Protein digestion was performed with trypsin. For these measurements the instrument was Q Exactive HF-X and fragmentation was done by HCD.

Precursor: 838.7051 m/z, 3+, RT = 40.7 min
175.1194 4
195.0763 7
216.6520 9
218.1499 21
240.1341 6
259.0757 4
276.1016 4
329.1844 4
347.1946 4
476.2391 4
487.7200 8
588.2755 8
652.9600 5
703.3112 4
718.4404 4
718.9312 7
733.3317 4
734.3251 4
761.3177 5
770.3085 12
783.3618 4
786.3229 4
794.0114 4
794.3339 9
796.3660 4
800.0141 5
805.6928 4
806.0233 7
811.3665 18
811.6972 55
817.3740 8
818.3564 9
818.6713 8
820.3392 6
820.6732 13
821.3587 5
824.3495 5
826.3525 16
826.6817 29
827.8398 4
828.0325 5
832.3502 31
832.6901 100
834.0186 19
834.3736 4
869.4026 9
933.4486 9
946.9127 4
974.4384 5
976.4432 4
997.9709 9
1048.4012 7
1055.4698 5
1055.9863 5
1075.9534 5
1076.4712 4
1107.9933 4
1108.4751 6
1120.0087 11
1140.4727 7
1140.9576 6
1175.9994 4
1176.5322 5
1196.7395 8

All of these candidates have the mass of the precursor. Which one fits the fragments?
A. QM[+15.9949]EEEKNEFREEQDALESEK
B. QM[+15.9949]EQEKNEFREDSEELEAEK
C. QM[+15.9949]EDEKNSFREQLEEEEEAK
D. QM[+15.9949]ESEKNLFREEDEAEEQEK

(C)
b and y ions matched to peaks: 4 for A, 6 for B, 11 for C and 5 for D.

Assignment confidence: confident
What each peak is: p-H2O 3+ 832.6901, y2 218.1499, y18 2+ 1120.0087, y16 2+ 997.9709, y15 2+ 933.4486, y14 2+ 869.4026, b13-H2O 2+ 817.3740, b18-NH3 2+ 1140.4727, y17 2+ 1055.4698, b17-NH3 2+ 1075.9534, b12-NH3 2+ 761.3177, b19-NH3 2+ 1175.9994, y4 476.2391, y6 734.3251, y8 976.4432, b15-NH3 2+ 946.9127, b2-NH3 259.0757, y3-H2O 329.1844, y3 347.1946, b2 276.1016